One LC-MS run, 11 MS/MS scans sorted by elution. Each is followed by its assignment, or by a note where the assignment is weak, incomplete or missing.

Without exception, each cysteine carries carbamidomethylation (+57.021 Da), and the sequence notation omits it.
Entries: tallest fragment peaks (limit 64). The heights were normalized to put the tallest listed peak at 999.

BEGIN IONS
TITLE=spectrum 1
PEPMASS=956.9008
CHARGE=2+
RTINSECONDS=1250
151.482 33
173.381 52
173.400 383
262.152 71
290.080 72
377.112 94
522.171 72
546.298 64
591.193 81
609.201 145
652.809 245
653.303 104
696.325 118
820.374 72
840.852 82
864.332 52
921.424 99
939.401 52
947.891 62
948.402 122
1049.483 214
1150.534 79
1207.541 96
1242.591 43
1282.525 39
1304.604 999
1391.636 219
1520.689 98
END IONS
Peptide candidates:
  MTCESPGTGATNCGAGVSR (99%)
Elemental formula: C72H121N25O30S3; Precursor error: -0.1 ppm; Backbone bonds with an ion: 11 of 18; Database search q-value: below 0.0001; From protein: Periplasmic oligopeptide-binding protein (oppA, A0A0D8FXN5); Peptide ends: one end was not made by the enzyme
Matched peaks:
  1304.604 y14
  652.809 y14^2+
  1391.636 y15
  1049.483 y11
  609.201 b5
  948.402 p-NH3^2+
  696.325 y15^2+
  921.424 y9
  1520.689 y16
  1207.541 y13
  377.112 internal CES
  840.852 y17^2+
  591.193 b5-H2O
  1150.534 y12
  522.171 b4
  820.374 y8
  290.080 internal CE
  262.152 y2
  546.298 y6
  947.891 p-H2O^2+
  864.332 b8

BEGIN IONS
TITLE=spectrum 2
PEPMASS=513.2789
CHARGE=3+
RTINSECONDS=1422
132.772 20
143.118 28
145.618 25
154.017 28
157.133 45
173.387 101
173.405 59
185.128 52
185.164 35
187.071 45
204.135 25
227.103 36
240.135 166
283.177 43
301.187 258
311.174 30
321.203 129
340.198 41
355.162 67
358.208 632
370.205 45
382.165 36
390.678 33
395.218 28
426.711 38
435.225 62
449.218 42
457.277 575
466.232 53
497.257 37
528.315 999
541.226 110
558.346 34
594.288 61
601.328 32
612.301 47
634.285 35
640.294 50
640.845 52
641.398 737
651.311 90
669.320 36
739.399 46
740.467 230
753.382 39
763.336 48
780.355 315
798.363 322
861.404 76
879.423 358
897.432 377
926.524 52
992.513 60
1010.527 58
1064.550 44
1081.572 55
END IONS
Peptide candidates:
  EKPQ(deam)QGQ(deam)VLAVGPGK (85%)
  EKPQQ(deam)GQ(deam)VLAVGPGK (15%)
Too few site-determining ions to place the modification firmly.
Elemental formula: C67H112N18O23; Precursor error: +0.1 ppm; Backbone bonds with an ion: 11 of 14; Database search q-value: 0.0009; From protein: Co-chaperonin GroES (groS1, A0A0D8FX15)
Matched peaks for the first candidate:
  528.315 y6
  641.398 y7
  358.208 y4
  457.277 y5
  897.432 b8
  879.423 b8-H2O
  798.363 b7
  780.355 b7-H2O
  301.187 y3
  740.467 y8
  240.135 b2-H2O
  321.203 y7^2+
  541.226 internal PQ(deam)QGQ(deam)
  651.311 b6-H2O
  355.162 internal PQ(deam)Q
  594.288 b5-H2O
  992.513 b9-H2O
  466.232 b4-H2O
  926.524 y10
  640.845 y13^2+
  185.128 internal LA
  640.294 internal PQ(deam)QGQ(deam)V
  612.301 b5
  187.071 internal GQ(deam)
  157.133 internal LA-CO
  283.177 y3-H2O
  449.218 b8^2+
  340.198 y4-H2O
  227.103 internal PQ(deam)
  669.320 b6
  390.678 b7-H2O^2+
  311.174 internal VGPG
  395.218 y12^3+
  204.135 y2

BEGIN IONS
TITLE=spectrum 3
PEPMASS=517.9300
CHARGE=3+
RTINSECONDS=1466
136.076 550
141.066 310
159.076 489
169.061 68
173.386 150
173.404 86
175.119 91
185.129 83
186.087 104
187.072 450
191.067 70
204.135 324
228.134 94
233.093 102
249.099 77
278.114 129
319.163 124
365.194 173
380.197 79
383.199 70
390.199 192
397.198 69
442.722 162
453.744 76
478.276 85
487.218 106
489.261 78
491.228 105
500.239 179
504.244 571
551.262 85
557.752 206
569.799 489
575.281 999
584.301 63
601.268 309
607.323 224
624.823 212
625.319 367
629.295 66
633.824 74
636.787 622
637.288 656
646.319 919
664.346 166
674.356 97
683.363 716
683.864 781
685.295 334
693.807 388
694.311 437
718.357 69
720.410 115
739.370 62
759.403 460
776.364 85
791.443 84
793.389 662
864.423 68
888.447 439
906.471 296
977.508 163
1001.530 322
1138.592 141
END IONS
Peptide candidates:
  GQ(deam)VQHIELAANADGK (98%)
Elemental formula: C65H106N20O24; Precursor error: -0.5 ppm; Backbone bonds with an ion: 12 of 14; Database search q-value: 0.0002; From protein: Carbon monoxide dehydrogenase large chain (cutL1, A0A0D8FW69)
Matched peaks:
  575.281 y6
  646.319 y7
  683.864 y13^2+ isotope
  683.363 y13^2+
  793.389 b7
  504.244 y5
  159.076 a2
  569.799 y11^2+
  759.403 y8
  187.072 b2
  888.447 y9
  625.319 y12-NH3^2+
  204.135 y2
  1001.530 y10
  906.471 b8
  624.823 y12-H2O^2+
  390.199 y4
  365.194 internal VQH
  664.346 b6
  977.508 b9
  1138.592 y11
  319.163 y3
  487.218 y5-NH3
  186.087 internal AN
  674.356 y13-H2O^2+
  228.134 internal VQ
  551.262 b5
  478.276 internal VQHI
  776.364 b7-NH3
  185.129 internal LA
  380.197 internal HIE
  489.261 b9^2+
  453.744 b8^2+
  633.824 y12^2+
  397.198 b7^2+
  169.061 b2-H2O
  629.295 y7-NH3
  739.370 y14-NH3^2+

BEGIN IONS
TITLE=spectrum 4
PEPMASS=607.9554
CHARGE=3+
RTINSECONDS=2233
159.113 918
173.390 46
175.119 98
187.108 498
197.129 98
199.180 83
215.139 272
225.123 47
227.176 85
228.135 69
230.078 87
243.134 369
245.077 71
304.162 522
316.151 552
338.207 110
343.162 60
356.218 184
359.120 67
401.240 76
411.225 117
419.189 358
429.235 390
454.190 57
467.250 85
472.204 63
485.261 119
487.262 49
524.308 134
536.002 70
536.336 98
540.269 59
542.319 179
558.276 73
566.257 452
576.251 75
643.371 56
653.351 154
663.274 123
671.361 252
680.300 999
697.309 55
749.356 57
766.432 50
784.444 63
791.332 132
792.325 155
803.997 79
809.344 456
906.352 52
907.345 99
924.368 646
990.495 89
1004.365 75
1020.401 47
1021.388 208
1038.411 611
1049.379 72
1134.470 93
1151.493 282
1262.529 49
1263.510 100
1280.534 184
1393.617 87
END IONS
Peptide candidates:
  SVEILELNDQ(deam)NFDER (99%)
Elemental formula: C77H120N20O31; Precursor error: +0.8 ppm; Backbone bonds with an ion: 13 of 14; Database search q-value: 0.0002; From protein: Thioredoxin (trxA2, A0A0D8FT52)
Matched peaks:
  680.300 y5
  159.113 a2
  924.368 y7
  1038.411 y8
  316.151 b3
  304.162 y2
  187.108 b2
  809.344 y6
  566.257 y4
  429.235 b4
  243.134 internal EI
  419.189 y3
  1151.493 y9
  215.139 internal EI-CO
  671.361 b6
  1021.388 y8-NH3
  356.218 internal EIL
  1280.534 y10
  542.319 b5
  653.351 b6-H2O
  524.308 b5-H2O
  791.332 y6-H2O
  663.274 y5-NH3
  485.261 internal EILE
  411.225 b4-H2O
  338.207 internal EIL-H2O
  1263.510 y10-NH3
  907.345 y7-NH3
  175.119 y1
  1134.470 y9-NH3
  230.078 internal ND
  1393.617 y11
  227.176 internal IL
  199.180 internal IL-CO
  401.240 a4
  576.251 y9^2+
  245.077 internal DQ(deam)
  228.135 internal LN
  359.120 internal NDQ(deam)
  472.204 internal ELND
  784.444 b7
  343.162 internal LND
  697.309 y11^2+
  906.352 y7-H2O
  766.432 b7-H2O
  1262.529 y10-H2O
  1020.401 y8-H2O
  225.123 internal EI-H2O

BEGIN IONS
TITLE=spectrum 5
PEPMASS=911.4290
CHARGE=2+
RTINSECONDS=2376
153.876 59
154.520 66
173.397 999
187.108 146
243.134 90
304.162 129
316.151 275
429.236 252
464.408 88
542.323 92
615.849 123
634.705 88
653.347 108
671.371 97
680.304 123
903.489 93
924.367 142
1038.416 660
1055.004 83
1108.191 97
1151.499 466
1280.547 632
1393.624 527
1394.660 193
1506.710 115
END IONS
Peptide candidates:
  SVEILELNDQ(deam)NFDER (95%)
Elemental formula: C77H120N20O31; Precursor error: +0.3 ppm; Backbone bonds with an ion: 9 of 14; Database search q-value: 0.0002; From protein: Thioredoxin (trxA2, A0A0D8FT52)
Matched peaks:
  1038.416 y8
  1280.547 y10
  1393.624 y11
  1151.499 y9
  316.151 b3
  429.236 b4
  187.108 b2
  924.367 y7
  304.162 y2
  680.304 y5
  1506.710 y12
  653.347 b6-H2O
  671.371 b6
  542.323 b5
  243.134 internal EI

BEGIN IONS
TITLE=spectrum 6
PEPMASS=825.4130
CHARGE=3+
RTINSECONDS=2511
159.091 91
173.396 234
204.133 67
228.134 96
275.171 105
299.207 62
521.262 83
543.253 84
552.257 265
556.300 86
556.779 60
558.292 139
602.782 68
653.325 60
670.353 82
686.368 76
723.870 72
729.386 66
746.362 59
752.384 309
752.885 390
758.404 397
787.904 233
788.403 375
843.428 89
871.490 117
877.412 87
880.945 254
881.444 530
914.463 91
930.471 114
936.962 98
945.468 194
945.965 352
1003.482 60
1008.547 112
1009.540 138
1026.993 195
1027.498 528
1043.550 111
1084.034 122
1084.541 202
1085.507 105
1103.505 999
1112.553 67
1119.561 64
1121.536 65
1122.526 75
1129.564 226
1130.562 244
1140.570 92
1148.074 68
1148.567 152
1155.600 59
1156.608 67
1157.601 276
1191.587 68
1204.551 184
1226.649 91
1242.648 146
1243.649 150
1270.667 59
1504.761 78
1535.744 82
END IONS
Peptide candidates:
  LGGVTQNPYLNLTPETW(diox)YFTK (85%)
Elemental formula: C115H168N26O35; Precursor error: +0.3 ppm; Backbone bonds with an ion: 10 of 20; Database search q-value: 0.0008; From protein: Periplasmic oligopeptide-binding protein (oppA, A0A0D8FXN5)
Matched peaks:
  1103.505 y8
  1157.601 b11
  552.257 y8^2+
  1204.551 y9
  558.292 y4
  930.471 b9
  1043.550 b10
  1085.507 y8-H2O
  228.134 b3
  1140.570 b11-NH3
  159.091 imm(W)
  877.412 y6
  556.300 b6
  543.253 y8-H2O^2+
  670.353 b7
  602.782 y9^2+
  653.325 b7-NH3
  1270.667 b12

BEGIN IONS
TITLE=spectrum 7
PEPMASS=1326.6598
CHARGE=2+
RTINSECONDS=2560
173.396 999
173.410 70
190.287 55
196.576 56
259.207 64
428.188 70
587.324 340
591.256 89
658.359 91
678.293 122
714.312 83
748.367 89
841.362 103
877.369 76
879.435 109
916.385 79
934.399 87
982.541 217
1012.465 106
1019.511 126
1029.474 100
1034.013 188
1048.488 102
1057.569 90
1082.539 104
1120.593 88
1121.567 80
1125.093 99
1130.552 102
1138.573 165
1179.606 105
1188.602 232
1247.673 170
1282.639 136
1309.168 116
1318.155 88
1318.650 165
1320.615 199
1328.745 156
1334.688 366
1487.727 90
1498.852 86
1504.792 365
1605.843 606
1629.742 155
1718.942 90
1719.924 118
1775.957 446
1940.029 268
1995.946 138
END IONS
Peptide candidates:
  FAGSTYSYGITGLSGAHPLNAPIVGMA (90%)
Elemental formula: C120H182N30O36S; Precursor error: -0.1 ppm; Backbone bonds with an ion: 11 of 26; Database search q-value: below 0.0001; From protein: SCP domain-containing protein (FEAC_26540, A0A0D8FR53); Peptide ends: one end was not made by the enzyme
Matched peaks:
  1605.843 y17
  1775.957 y19
  1334.688 y14
  1504.792 y16
  587.324 y6
  982.541 y10
  1247.673 y13
  1318.650 b13
  1138.573 b23^2+
  1179.606 b24-NH3^2+
  1029.474 b10-H2O
  658.359 y7
  1718.942 y18
  1318.155 p-NH3^2+
  934.399 b9
  714.312 b7
  916.385 b9-H2O
  877.369 b8

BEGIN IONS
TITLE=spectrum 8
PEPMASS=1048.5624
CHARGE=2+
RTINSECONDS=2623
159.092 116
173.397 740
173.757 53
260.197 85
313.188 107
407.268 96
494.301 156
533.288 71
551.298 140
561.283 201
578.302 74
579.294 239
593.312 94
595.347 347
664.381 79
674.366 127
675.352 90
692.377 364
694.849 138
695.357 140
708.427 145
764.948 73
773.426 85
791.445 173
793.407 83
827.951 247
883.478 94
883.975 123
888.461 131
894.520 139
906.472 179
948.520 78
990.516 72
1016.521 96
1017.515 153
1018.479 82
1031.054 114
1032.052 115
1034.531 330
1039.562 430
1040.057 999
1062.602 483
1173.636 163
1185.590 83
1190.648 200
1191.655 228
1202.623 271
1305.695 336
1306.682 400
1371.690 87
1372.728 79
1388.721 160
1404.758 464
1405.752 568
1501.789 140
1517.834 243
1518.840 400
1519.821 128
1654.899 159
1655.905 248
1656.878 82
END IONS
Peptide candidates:
  QALQ(deam)HLVDQPAWITSFLK (75%)
  Q(deam)ALQHLVDQPAWITSFLK (20%)
Too few site-determining ions to place the modification firmly.
From protein: Periplasmic oligopeptide-binding protein (oppA, A0A0D8FXN5)
Matched peaks for the first candidate:
  1040.057 p-NH3^2+
  1405.752 y12 isotope
  1062.602 y9
  1404.758 y12
  1039.562 p-H2O^2+
  1518.840 y13 isotope
  692.377 b6
  595.347 y5
  1305.695 y11
  1034.531 b9
  1202.623 b11
  1655.905 y14 isotope
  827.951 y14^2+
  1517.834 y13
  579.294 b5
  1191.655 y10 isotope
  561.283 b5-H2O
  1190.648 y10
  906.472 b8
  791.445 b7
  1173.636 y10-NH3
  1388.721 b12
  1654.899 y14
  494.301 y4
  1017.515 b9-NH3
  708.427 y6
  551.298 a5
  695.357 b12^2+ isotope
  1501.789 b13
  894.520 y7
  694.849 b12^2+
  888.461 b8-H2O
  674.366 b6-H2O
  883.975 y15-NH3^2+
  159.092 imm(W)
  313.188 b3
  407.268 y3
  1016.521 b9-H2O
  883.478 y15-H2O^2+
  675.352 b6-NH3
  1371.690 b12-NH3
  773.426 b7-H2O
  260.197 y2
  793.407 b14-NH3^2+
  1185.590 b11-NH3
  664.381 a6
  948.520 y8-NH3

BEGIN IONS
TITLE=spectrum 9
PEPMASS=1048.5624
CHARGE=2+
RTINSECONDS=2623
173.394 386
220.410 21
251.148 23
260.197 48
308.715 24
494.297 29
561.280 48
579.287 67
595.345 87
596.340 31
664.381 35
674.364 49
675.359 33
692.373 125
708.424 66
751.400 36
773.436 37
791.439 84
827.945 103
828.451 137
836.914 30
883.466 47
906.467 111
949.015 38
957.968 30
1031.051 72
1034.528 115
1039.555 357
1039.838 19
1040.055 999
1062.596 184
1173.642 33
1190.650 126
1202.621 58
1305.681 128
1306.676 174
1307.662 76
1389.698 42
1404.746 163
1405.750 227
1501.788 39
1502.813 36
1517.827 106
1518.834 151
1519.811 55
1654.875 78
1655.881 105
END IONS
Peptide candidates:
  QALQ(deam)HLVDQPAWITSFLK (85%)
  Q(deam)ALQHLVDQPAWITSFLK (10%)
Too few site-determining ions to place the modification firmly.
Elemental formula: C98H150N24O27; Precursor error: +0.0 ppm; Backbone bonds with an ion: 12 of 17; From protein: Periplasmic oligopeptide-binding protein (oppA, A0A0D8FXN5)
Matched peaks for the first candidate:
  1040.055 p-NH3^2+
  1039.555 p-H2O^2+
  1405.750 y12 isotope
  1062.596 y9
  1306.676 y11 isotope
  1404.746 y12
  1518.834 y13 isotope
  828.451 y14^2+ isotope
  1305.681 y11
  1190.650 y10
  692.373 b6
  1034.528 b9
  906.467 b8
  1517.827 y13
  1655.881 y14 isotope
  827.945 y14^2+
  595.345 y5
  791.439 b7
  1654.875 y14
  579.287 b5
  708.424 y6
  1202.621 b11
  674.364 b6-H2O
  561.280 b5-H2O
  260.197 y2
  883.466 y15-H2O^2+
  1501.788 b13
  949.015 y16^2+
  773.436 b7-H2O
  751.400 b13^2+
  664.381 a6
  1173.642 y10-NH3
  836.914 b15-NH3^2+
  494.297 y4
  251.148 internal HL

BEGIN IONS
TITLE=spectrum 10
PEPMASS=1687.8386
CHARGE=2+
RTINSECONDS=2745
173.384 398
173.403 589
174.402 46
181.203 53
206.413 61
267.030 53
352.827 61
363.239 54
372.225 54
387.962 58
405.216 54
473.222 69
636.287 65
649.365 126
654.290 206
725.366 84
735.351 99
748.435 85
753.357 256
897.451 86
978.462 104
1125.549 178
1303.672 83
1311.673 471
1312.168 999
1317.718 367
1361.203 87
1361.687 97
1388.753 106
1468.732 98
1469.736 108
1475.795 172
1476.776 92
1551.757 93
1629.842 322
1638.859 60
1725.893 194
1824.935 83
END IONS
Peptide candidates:
  SAW(kyn)AAYVPGAFPDNVVSYSAPNASTVVFQLNK (35%)
Matched peaks:
  1312.168 y25^2+ isotope
  1311.673 y25^2+
  1317.718 y12
  753.357 b7
  654.290 b6
  1725.893 y16
  1125.549 b11
  1475.795 y14
  649.365 y5
  1469.736 y28-NH3^2+
  1388.753 y13
  978.462 b10
  735.351 b7-H2O
  1361.203 y26^2+
  748.435 y6
  725.366 a7
  1824.935 y17
  473.222 b5-H2O
  636.287 b6-H2O
  1638.859 y15
  405.216 internal AAYV

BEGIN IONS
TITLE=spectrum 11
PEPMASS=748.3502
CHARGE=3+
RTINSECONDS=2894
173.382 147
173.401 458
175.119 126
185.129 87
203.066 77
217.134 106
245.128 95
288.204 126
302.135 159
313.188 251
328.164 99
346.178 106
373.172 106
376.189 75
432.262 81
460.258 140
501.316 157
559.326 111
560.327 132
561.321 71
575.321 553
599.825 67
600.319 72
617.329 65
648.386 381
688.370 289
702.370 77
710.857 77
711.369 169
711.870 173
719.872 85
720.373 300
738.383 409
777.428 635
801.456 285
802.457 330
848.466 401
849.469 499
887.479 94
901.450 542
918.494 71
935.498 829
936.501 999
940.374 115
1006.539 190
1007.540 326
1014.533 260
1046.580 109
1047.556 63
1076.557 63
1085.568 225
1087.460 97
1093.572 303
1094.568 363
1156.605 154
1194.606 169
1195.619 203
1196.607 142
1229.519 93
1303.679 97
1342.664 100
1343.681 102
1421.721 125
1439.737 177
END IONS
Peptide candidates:
  SDVAMYDSAFAALYYPW(diox)IK (85%)
Elemental formula: C106H147N21O31S; Precursor error: -0.2 ppm; Backbone bonds with an ion: 10 of 18; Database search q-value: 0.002; From protein: Phage tail sheath protein (FEAC_28460, A0A0D8FR14)
Matched peaks:
  575.321 y4
  901.450 y6
  738.383 y5
  1014.533 y7
  1085.568 y8
  302.135 b3
  1156.605 y9
  460.258 y3-H2O
  940.374 b9
  373.172 b4
  1303.679 y10
  1229.519 b12
  203.066 b2

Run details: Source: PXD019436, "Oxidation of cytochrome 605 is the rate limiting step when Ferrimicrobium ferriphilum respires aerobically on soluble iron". The sample is from Ferrimicrobium acidiphilum DSM 19497. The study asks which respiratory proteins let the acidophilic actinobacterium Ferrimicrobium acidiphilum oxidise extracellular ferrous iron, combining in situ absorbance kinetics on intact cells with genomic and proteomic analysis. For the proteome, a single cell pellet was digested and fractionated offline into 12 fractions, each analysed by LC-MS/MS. Conditions of this sample: run type: fraction series; strain: DSM 19497; material: cells; fraction: basic reverse phase fraction 04. The proteins underwent trypsin digestion. Fragment spectra were generated by HCD and measured on Orbitrap Fusion.